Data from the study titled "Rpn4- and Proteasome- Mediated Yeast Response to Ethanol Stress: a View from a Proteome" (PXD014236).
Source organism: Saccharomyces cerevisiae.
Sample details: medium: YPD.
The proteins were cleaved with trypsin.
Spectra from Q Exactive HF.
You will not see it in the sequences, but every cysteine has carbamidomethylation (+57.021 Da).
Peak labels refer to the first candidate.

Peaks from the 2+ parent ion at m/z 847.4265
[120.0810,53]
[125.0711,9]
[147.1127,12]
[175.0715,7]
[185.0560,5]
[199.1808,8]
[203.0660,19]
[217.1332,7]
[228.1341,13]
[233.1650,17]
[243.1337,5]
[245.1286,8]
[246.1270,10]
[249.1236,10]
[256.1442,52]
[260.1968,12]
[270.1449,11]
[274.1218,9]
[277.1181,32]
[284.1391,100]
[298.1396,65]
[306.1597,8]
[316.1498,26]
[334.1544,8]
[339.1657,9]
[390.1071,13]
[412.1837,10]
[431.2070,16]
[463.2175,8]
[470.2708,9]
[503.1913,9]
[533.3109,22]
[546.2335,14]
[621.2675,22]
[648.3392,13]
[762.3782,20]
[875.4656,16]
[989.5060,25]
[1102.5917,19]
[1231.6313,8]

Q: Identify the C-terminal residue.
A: K, that is, lysine.

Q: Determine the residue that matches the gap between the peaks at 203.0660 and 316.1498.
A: Between the peaks lies a gap of 113.0838, matching leucine or isoleucine (L/I), for which the residue mass is 113.0841.

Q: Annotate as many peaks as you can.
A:
y1: 147.1127
y2: 260.1968
y4: 533.3109
y5: 648.3392
y6: 762.3782
y7: 875.4656
y8: 989.5060
y9: 1102.5917
y10: 1231.6313
b2: 203.0660
b3: 316.1498
b4: 463.2175
b2-H2O: 185.0560
b3-H2O: 298.1396
a2: 175.0715
LN internal: 228.1341
EL internal: 243.1337
CL-CO internal: 246.1270
FE-CO internal: 249.1236
CL internal: 274.1218
FE internal: 277.1181
NDC internal: 390.1071
LNDC internal: 503.1913
Imm-F: 120.0810

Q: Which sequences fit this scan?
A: DSLFELNLNDCLLK
How sure: 99%

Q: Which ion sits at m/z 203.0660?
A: Peak at m/z 203.0660, assigned b2: the first 2 residues (DS), charge 1+.